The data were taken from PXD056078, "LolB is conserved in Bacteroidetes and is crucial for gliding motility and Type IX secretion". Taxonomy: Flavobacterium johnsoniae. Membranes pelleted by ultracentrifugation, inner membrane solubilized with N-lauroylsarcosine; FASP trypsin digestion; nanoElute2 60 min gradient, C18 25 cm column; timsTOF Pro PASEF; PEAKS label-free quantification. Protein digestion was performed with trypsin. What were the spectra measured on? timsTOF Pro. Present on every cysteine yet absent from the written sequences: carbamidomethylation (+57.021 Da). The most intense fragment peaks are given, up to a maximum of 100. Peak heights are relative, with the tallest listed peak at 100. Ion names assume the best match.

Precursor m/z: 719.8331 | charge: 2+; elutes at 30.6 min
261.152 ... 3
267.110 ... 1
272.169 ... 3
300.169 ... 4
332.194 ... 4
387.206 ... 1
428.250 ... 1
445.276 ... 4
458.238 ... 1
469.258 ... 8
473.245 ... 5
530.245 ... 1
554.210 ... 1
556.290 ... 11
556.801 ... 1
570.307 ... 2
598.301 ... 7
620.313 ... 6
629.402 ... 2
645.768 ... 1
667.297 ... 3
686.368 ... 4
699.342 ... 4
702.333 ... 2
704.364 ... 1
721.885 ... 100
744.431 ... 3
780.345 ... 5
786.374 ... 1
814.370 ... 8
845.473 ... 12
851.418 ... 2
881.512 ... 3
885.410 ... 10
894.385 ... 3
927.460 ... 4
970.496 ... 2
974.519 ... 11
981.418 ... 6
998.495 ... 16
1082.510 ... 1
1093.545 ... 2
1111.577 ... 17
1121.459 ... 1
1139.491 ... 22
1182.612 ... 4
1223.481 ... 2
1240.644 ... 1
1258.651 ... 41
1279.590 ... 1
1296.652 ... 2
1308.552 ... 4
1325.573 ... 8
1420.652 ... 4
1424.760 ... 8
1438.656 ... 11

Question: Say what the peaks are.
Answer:
272.169  y2
300.169  b2
458.238  b4
473.245  y4
620.313  y5
780.345  y6
894.385  y7
981.418  y8
1139.491  y10
1325.573  y11
1438.656  prec

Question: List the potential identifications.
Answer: LWGTSNCFSNPR
Chance of being right: 99%

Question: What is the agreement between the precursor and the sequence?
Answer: From the calculated m/z, 719.8302, an error of +4.0 ppm follows.

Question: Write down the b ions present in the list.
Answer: b2 and b4.

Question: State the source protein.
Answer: Xylose isomerase (xylA, A0A1J7CRB4), residues 143 to 154.

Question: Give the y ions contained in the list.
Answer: y2, y4, y5, y6, y7, y8, y10 and y11.